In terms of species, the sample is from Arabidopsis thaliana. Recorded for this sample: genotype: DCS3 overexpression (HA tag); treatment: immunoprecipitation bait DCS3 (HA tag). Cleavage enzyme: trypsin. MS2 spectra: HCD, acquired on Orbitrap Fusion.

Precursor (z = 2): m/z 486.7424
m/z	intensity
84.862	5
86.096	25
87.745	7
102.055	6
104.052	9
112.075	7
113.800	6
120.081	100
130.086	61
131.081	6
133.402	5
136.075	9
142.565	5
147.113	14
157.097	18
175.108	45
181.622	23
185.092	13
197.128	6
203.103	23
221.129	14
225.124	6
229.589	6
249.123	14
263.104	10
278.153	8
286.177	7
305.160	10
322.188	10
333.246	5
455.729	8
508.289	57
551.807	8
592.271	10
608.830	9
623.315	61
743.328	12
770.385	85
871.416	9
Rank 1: TTFDSVFR [0.99]
Mods: none; Chemical formula: C44H65N11O14; Theoretical neutral mass: 971.4712 Da; Backbone bonds with an ion: 4 of 7; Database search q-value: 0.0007; Residues the ladder does not order: S5-V6, F7-R8
Peak identities: imm. F = 120.081 | a2 = 175.108 | b2-H2O = 185.092 | b2 = 203.103 | internal-TF-CO = 221.129 | internal-TF = 249.123 | internal-FD = 263.104 | y2-NH3 = 305.160 | y2 = 322.188 | y4 = 508.289 | y5 = 623.315 | y6 = 770.385